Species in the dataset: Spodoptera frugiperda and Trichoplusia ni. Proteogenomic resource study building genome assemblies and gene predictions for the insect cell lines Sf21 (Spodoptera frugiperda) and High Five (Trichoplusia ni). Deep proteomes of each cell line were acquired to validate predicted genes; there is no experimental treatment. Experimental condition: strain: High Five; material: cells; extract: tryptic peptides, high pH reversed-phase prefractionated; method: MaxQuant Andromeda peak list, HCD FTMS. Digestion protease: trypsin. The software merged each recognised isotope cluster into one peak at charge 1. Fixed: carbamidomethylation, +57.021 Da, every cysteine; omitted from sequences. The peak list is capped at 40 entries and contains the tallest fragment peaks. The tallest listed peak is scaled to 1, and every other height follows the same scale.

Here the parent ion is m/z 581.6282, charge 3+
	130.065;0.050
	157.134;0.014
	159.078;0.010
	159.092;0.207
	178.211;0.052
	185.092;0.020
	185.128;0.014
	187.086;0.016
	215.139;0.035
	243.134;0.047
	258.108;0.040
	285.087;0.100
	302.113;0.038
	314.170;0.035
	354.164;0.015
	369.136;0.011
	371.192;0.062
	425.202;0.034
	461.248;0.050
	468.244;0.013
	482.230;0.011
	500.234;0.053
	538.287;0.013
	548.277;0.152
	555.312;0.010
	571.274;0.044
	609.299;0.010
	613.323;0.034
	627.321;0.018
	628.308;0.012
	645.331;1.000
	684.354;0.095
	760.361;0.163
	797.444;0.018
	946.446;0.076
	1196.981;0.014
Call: LEQEIALWDPSTNAR (prob. 99%)
Mods: none | Elemental formula: C76H119N21O26 | Monoisotopic mass: 1741.8635 Da | Precursor error: -0.4 ppm | Matched intensity: 85% | Backbone bonds with an ion: 10 of 14 | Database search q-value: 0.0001 | Precursor neutral mass: 1741.863 Da
Peak annotations:
157.13  internal-IA-CO
159.09  imm W
185.09  internal-PS
185.13  internal-IA
215.14  a_2
243.13  b_2
258.11  internal-EQ
302.11  internal-WD
314.17  y_6-H2O++
354.16  b_3-NH3
371.19  b_3
461.25  y_4
482.23  b_4-H2O
500.23  b_4
548.28  y_5
613.32  b_5
627.32  y_6-H2O
628.31  y_6-NH3
645.33  y_6
684.35  b_6
760.36  y_7
797.44  b_7
946.45  y_8